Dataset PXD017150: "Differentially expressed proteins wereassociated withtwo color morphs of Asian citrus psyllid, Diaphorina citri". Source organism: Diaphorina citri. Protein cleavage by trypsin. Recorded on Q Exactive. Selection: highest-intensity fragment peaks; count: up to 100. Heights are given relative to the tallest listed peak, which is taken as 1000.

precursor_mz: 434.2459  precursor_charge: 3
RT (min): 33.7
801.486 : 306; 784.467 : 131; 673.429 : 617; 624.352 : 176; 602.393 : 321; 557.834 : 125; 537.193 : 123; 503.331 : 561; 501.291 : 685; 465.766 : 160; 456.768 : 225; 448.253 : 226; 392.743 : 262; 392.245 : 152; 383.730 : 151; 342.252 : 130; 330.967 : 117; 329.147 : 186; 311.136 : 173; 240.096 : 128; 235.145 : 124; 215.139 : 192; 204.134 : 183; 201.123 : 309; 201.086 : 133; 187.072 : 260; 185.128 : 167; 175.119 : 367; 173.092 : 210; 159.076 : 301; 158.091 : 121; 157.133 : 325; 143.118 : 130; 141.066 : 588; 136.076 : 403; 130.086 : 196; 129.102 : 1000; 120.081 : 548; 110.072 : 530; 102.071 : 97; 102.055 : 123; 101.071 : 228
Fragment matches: [(101.071, "Q immonium"), (102.055, "E immonium"), (158.091, "y1-NH3"), (159.076, "a2"), (175.119, "y1"), (187.072, "b2"), (311.136, "int(AEQ-H2O)"), (329.147, "int(AEQ)"), (392.245, "y7-H2O++"), (392.743, "y7-NH3++"), (456.768, "y8-H2O++"), (465.766, "y8++"), (501.291, "y9++"), (503.331, "y4"), (557.834, "y10++"), (602.393, "y5"), (673.429, "y6"), (784.467, "y7-NH3"), (801.486, "y7")]
Possible sequences:
1. ADLAEQAVSKIR - 99%
Modified residues: none | Chemical formula: C55H97N17O19 | Mass error: +0.9 ppm | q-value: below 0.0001 | Stretches of unproven order: A1-D2, S9-I11